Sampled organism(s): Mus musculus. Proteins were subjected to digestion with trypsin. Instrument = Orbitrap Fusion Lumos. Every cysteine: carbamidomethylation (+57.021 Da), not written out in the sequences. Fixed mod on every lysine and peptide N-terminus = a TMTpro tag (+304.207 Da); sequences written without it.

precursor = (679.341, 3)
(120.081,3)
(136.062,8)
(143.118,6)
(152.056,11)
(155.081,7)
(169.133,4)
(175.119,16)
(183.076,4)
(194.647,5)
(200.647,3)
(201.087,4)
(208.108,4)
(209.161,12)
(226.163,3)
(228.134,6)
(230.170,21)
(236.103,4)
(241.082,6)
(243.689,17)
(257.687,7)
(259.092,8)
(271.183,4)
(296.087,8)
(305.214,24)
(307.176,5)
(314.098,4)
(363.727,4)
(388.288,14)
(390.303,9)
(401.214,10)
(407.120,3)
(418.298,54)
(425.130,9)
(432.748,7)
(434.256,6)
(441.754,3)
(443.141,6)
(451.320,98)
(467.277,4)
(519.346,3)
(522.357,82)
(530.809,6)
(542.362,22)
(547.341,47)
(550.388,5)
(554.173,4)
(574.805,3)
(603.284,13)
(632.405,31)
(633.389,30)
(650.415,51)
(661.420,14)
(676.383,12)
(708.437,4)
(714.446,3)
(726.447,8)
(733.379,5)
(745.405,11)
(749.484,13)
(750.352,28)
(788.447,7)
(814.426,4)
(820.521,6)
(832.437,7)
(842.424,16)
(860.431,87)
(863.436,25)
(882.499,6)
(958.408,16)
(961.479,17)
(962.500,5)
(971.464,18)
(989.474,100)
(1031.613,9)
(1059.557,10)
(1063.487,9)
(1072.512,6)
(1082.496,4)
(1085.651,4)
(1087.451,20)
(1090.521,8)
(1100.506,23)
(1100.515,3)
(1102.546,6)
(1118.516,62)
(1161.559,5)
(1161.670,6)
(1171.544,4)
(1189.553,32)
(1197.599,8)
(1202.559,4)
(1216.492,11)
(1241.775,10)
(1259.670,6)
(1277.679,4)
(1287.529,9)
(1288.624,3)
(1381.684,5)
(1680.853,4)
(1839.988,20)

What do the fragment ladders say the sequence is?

From precursor m/z 679.341 and charge 3+, the neutral mass comes to 2035.001 Da.

y series read C-terminus first; origin at water plus a proton (19.018):
y1 451.320: +432.302 = K(+304.21)
y2 522.357: +71.037 = A
y3 650.415: +128.058 = Q
y4 749.484: +99.069 = V
y5 820.521: +71.037 = A
From the last y ion up to MH+: 1215.49 = an open gap

b ions, from the N-terminus, starting at a proton (1.007):
b1 418.298: +417.291 = L/I with the terminal +304.21
b2 547.341: +129.043 = E
b3 676.383: +129.042 = E
b 958.408: +282.025 = an open gap
b 1087.451: +129.043 = E
b 1216.492: +129.041 = E
b 1287.529: +71.037 = A

These singly charged ions give only part of the sequence: LEE{282.025}EEAVQAK. Any L could be I.

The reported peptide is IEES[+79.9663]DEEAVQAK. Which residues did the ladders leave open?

Gap 282.025 -> S[+79.9663]D (282.025)
Total: 2035.001 Da calculated, 2035.001 Da from the precursor.

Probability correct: 0.99
Labelled peaks:
* 183.076 = int(EA-H2O)
* 201.087 = int(EA)
* 226.163 = y1++
* 228.134 = int(VQ)
* 241.082 = int(EE-H2O)
* 259.092 = int(EE)
* 305.214 = cleaved tag
* 390.303 = a1+
* 418.298 = b1+
* 451.320 = y1+
* 519.346 = a2+
* 522.357 = y2+
* 547.341 = b2+
* 632.405 = y3-H2O+
* 633.389 = y3-NH3+
* 650.415 = y3+
* 676.383 = b3+
* 745.405 = b4-H3PO4+
* 749.484 = y4+
* 820.521 = y5+
* 860.431 = b5-H3PO4+
* 958.408 = b5+
* 989.474 = b6-H3PO4+
* 1087.451 = b6+
* 1118.516 = b7-H3PO4+
* 1189.553 = b8-H3PO4+
* 1216.492 = b7+
* 1287.529 = b8+
* 1288.624 = b9-H3PO4+